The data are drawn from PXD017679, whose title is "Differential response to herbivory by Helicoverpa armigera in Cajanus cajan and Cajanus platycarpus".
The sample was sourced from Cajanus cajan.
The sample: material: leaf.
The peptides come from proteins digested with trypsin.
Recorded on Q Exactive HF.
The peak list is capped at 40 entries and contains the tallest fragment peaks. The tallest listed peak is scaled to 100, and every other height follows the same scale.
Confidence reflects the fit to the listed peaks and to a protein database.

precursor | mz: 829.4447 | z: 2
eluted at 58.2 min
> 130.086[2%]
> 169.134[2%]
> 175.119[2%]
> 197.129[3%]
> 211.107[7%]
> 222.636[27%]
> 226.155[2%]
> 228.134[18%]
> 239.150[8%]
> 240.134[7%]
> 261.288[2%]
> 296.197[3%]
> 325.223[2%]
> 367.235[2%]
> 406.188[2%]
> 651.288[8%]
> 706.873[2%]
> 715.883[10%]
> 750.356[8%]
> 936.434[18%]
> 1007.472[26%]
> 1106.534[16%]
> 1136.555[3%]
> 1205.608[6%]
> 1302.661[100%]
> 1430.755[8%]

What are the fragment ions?
int. PV-28	169.134
y1	175.119
int. PV	197.129
b2-17	211.107
int. KP	226.155
b2	228.134
int. PVV	296.197
int. KPV	325.223
int. PVVA	367.235
y3	406.188
y6	651.288
b13(2+)	706.873
y13(2+)	715.883
y7	750.356
y8	936.434
y9	1007.472
y10	1106.534
y11	1205.608
y12	1302.661
y13	1430.755

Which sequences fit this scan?
VQKPVVAWVSGTC(+57.02)AR
Estimated probability: 0.99

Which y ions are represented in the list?
y1, y3, y6, y7, y8, y9, y10, y11, y12 and y13.

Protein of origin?
ATP citrate synthase (KK1_038198, A0A151RDD5), residues 249 to 263.

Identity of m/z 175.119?
The peak at m/z 175.119 comes from y1, that is, the last residue (R), charge 1+.

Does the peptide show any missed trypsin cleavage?
None present.